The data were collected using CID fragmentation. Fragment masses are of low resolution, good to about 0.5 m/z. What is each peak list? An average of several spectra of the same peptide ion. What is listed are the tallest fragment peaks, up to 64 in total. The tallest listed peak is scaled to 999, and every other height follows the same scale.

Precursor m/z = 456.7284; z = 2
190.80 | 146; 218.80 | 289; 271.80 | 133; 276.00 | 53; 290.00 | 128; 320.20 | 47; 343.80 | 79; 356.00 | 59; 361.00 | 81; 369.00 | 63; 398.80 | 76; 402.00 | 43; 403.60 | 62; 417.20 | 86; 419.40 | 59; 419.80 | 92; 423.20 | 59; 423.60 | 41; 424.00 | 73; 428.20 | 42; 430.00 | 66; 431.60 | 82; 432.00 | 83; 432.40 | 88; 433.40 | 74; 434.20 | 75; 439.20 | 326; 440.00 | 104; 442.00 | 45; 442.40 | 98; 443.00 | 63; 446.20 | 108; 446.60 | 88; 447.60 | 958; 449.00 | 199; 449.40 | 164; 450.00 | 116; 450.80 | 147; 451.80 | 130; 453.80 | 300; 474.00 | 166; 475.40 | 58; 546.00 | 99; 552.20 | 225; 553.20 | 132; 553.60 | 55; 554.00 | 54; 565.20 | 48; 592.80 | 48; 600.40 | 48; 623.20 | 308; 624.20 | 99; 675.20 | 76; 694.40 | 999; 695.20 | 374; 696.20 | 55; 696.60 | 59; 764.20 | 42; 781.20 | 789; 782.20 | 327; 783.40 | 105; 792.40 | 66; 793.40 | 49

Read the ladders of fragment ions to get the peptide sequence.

The precursor is at m/z 456.7284, its charge is 2+, and its neutral mass is 911.442 Da.

Take water plus a proton (19.018) as the start and read the y series from the C-terminus:
y2 276.00: +256.98 = a gap, perhaps A + W, or E + K/Q, or R + T
y3 439.20: +163.20 = Y
y4 552.20: +113.00 = L/I
y5 623.20: +71.00 = A
y6 694.40: +71.20 = A
y7 781.20: +86.80 = S
What remains between the final y ion and the whole peptide (MH+)? 131.25 = M

Start at 1.007 (a proton) and follow the b series from the N-terminus:
b2 218.80: +217.79 = a gap, perhaps A + F, or A + M(+15.99), or C + D, or M + S
b3 290.00: +71.20 = A
b4 361.00: +71.00 = A
b5 474.00: +113.00 = L/I
Taking water and the last b ion from MH+ leaves 420.44 = unidentified residues

Together the steps give MSAALY{256.98}, with each open stretch written as its mass. L = Leu or Ile.

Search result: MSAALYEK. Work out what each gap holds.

- EK: calculated 257.138, observed 256.98
Its calculated mass is 911.442 Da, and the precursor gives 911.442.

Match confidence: confident, 99%
Ions assigned: 190.80 a2 | 218.80 b2 | 276.00 y2 | 290.00 b3 | 361.00 b4 | 439.20 y3 | 447.60 prec-H2O(2+) | 474.00 b5 | 552.20 y4 | 623.20 y5 | 624.20 y5 13C | 694.40 y6 | 764.20 y7-NH3 | 781.20 y7 | 782.20 y7 13C